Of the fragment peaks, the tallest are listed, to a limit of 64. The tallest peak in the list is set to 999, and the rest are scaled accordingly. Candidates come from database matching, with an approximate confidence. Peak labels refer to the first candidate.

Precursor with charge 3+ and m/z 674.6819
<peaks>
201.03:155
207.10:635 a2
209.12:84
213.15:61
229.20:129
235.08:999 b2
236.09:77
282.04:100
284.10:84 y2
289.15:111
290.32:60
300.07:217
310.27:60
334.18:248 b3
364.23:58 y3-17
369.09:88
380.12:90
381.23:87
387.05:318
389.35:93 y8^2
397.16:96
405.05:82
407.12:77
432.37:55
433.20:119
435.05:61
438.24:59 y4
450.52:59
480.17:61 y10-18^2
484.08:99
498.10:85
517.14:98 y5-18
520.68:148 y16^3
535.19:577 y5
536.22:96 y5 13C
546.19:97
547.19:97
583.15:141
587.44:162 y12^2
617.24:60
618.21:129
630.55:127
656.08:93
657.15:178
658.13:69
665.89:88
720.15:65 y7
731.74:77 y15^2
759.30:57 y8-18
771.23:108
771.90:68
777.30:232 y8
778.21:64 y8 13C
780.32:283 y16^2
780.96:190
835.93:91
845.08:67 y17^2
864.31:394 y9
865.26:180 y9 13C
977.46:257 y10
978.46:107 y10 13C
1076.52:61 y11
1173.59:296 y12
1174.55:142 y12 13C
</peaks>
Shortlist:
1) YAVEPSDSPVLSGGKPGPHK - high, 99%
Modified residues: none
Chemical formula: C90H140N24O29
Precursor mass error: +1.0 ppm
Matched intensity: 59%
Bonds covered: 13 of 19
From protein: Cysteine synthase (cysK, P37887)
Taxon: Bacillus subtilis
Precursor neutral mass: 2021.024 Da
Termini: one end was not made by the enzyme

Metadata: The sample analysed here came from Bacillus subtilis subsp. subtilis NCIB 3610 = ATCC 6051 = DSM 10. Sample details: strain: NCIB 3610; material: pellicle biofilm cells; time: 28 h. The peptides result from digestion with trypsin. Ions fragmented via HCD. Fragment tolerance: 0.5 m/z.